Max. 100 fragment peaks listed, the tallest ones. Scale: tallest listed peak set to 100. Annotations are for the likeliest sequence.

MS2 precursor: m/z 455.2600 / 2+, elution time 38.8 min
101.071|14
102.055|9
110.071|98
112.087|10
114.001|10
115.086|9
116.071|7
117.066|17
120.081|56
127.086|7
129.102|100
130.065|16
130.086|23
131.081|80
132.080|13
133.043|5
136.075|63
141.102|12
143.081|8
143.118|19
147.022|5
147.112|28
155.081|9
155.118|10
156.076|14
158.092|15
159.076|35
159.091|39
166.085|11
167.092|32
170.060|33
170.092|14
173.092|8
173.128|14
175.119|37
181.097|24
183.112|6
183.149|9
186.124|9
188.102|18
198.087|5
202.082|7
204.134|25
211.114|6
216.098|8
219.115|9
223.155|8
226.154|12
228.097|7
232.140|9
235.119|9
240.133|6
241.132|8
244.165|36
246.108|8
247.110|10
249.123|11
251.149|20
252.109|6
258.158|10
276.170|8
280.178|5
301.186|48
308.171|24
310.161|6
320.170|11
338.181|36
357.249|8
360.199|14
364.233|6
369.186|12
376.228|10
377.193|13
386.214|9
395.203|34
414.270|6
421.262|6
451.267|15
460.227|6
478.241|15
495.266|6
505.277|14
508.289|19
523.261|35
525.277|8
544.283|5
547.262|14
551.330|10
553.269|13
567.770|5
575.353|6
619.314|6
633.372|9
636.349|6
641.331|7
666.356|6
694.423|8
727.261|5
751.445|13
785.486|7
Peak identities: 147.11 [y1 +K], 244.17 [y2 +P], 357.25 [y3 +L], 551.33 [y4 +H(cam)], 276.17 [y4++], 751.45 [y6 +SL], 376.23 [y6++], 159.08 [b2 +SA], 246.11 [b3 +S], 553.27 [b5 +LH(cam)], 666.36 [b6 +L], 129.10 [y1-H2O], 130.09 [y1-NH3], 226.15 [y2-H2O], 228.10 [b3-H2O], 131.08 [a2], 525.28 [a5], 377.19 [internal SLH(cam)-H2O], 395.20 [internal SLH(cam)], 508.29 [internal SLH(cam)L], 110.07 [imm(H)]
Candidate: SASLH(cam)LPK
Conf.: 90%
Close rivals: none in contention
PTMs: carbamidomethylation on H5; Elemental formula: C40H68N12O12; Calculated mass: 908.5080 Da; Precursor mass error: -2.8 ppm; Matched intensity: 34%; Backbone bonds with an ion: 6 of 7; Source protein: Alpha-1-antitrypsin (SERPINA1, P01009); Organism: Homo sapiens; Order not shown by the fragments: S1-A2

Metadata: Species in the dataset: Mycobacterium tuberculosis and Homo sapiens. Protein digestion was performed with trypsin. Peptides were fragmented with HCD and the spectra were recorded on Q Exactive.